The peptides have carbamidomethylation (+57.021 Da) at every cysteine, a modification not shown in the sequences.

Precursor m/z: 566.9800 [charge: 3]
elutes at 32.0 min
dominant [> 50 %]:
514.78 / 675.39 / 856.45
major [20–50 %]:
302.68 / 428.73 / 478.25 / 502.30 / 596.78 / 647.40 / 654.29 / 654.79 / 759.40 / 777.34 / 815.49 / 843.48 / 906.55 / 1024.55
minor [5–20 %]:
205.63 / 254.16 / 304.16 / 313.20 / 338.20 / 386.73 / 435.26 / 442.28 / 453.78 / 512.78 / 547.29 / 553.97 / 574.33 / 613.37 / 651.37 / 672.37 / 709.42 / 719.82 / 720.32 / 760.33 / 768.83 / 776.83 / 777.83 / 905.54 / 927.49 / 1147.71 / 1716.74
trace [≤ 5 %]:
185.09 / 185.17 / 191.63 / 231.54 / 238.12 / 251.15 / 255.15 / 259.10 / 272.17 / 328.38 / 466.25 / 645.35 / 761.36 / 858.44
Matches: {"GRVPPPAPAPSTEGLPR": "90%"}
Modifications: none; Calculated mass: 1697.9213 Da; Mass error: -1.8 ppm; Matched intensity: 48%; Source protein: Suppressor APC domain-containing protein 2 (SAPCD2, Q86UD0); Protein positions: 10-26; Protein's organism: Homo sapiens; Precursor neutral mass: 1697.918 Da; Residues whose order the peaks leave open: G1-V3, T12-E13, G14-L15, P16-R17
Peaks accounted for:
- 185.09: internal PS
- 205.63: b4²⁺
- 254.16: b5²⁺
- 255.15: y2-NH3
- 272.17: y2
- 302.68: b6²⁺
- 313.20: b3
- 338.20: b7²⁺
- 386.73: b8²⁺
- 428.73: y8²⁺
- 442.28: y4
- 512.78: y10²⁺
- 645.35: y13²⁺
- 647.40: a7
- 672.37: y6
- 675.39: b7
- 759.40: y7
- 815.49: a9
- 843.48: b9
- 856.45: y8
- 927.49: y9
- 1024.55: y10

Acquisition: The sample is from Homo sapiens. The protease here was trypsin. Which fragmentation method? HCD.